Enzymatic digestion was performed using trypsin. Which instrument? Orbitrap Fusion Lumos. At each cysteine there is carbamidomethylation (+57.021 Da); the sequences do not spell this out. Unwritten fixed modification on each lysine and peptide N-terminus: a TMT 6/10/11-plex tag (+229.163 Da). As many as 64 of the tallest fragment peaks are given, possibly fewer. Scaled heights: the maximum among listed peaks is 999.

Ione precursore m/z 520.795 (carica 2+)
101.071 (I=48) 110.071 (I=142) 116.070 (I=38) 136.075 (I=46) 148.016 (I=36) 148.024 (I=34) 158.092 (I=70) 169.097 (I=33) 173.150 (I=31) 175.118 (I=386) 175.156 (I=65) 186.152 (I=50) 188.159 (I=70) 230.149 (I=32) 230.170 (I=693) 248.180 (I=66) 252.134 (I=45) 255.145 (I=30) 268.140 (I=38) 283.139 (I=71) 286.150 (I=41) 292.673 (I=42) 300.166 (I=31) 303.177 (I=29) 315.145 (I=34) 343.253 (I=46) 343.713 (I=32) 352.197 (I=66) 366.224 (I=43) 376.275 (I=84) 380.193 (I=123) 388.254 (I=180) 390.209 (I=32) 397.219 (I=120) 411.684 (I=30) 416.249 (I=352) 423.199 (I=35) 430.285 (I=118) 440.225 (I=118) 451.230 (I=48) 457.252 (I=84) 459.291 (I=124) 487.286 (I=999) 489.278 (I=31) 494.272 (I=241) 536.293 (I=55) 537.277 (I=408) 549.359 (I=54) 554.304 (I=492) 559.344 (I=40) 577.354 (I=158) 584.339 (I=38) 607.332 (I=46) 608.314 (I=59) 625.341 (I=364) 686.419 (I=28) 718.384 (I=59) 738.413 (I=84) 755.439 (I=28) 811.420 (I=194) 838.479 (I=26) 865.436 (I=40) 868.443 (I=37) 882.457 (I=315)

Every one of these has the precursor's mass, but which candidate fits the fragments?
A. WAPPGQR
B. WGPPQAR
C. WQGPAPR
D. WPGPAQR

Option: A; peptide: WAPPGQR. Matched b and y ions by option: 9 for A, 3 for B, 3 for C and 5 for D.

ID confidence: 90%
Assigned peaks:
101.071 → immonium Q
158.092 → y1-NH3
169.097 → AP internal
175.118 → y1
230.170 → cleaved tag
252.134 → PPG internal
283.139 → PGQ internal
286.150 → y2-NH3
303.177 → y2
380.193 → PPGQ internal
388.254 → a1
416.249 → b1
440.225 → y4-NH3
457.252 → y4
459.291 → a2
487.286 → b2
537.277 → y5-NH3
554.304 → y5
584.339 → b3
608.314 → y6-NH3
625.341 → y6
738.413 → b5